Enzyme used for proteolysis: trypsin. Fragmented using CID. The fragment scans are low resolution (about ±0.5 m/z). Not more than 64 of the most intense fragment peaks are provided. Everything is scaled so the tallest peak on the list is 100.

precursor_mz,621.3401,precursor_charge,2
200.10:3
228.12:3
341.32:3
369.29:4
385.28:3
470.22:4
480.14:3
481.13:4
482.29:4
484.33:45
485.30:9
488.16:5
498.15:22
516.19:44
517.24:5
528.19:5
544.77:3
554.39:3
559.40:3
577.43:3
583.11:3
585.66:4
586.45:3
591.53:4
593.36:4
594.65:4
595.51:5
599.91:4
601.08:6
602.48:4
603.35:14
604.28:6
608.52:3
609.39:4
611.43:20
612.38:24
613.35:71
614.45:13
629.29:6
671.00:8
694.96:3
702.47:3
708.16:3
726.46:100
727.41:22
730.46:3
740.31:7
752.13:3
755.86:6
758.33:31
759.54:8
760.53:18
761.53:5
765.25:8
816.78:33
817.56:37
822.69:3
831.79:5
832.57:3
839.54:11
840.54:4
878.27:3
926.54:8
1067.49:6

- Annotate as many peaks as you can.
  726.46 y6, 613.35 y5, 484.33 y4, 516.19 b5, 758.33 b7, 612.38 parent-H2O++, 727.41 y6 iso1, 498.15 b5-H2O, 611.43 b6-H2O, 614.45 y5 iso1, 839.54 y7, 485.30 y4 iso1, 926.54 y8, 740.31 b7-H2O, 629.29 b6, 1067.49 b10, 517.24 b5 iso1, 369.29 y3-H2O, 840.54 y7 iso1

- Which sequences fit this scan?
  ADESLIEPLVR
Estimated confidence: 95%
Competing matches: none in contention

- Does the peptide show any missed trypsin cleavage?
  None present.